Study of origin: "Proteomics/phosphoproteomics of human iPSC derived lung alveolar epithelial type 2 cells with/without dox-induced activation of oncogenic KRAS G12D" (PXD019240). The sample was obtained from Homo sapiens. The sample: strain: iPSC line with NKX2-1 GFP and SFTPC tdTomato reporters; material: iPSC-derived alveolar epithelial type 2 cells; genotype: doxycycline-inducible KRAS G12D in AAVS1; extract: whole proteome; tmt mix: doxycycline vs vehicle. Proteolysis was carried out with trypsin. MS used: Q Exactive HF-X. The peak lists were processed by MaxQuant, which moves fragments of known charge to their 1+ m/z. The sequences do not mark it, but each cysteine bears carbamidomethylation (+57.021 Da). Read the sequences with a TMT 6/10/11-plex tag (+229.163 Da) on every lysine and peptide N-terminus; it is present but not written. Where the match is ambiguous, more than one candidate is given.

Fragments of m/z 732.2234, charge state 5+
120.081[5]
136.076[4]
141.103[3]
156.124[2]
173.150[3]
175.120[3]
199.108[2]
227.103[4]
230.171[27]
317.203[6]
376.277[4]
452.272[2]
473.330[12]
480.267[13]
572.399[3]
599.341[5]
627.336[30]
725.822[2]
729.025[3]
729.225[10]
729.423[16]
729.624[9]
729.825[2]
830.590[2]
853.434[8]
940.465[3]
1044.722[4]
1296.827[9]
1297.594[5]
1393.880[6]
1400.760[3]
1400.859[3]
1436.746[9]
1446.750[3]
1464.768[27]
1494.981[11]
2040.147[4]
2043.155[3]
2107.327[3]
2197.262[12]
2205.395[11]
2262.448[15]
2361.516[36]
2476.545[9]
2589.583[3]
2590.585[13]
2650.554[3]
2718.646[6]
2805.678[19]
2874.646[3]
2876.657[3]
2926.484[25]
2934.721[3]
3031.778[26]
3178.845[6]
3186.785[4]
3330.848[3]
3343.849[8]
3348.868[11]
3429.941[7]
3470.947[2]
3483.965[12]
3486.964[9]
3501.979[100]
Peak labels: y1 = 376.277, y2 = 473.330, y3 = 830.590, y5 = 1044.722, y15 = 2589.583, b1 = 317.203, b2 = 480.267, b3 = 627.336, b5 = 853.434, b6 = 940.465, b9 = 1297.594, a2 = 452.272, a3 = 599.341, F immonium = 120.081, Y immonium = 136.076, whole tag = 230.171
Assignment: SYFPESQNDVGKQSTKETLKPK
Est. probability: 99%
Modifications: only the fixed ones; Precursor error: +0.2 ppm; Explained intensity: 22%; Cleavages seen: 11 of 21; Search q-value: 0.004; Taxon: Homo sapiens; Observed mass: 3656.081 Da; Order not shown by the fragments: P4-E5, N8-D9, V10-E17, T18-L19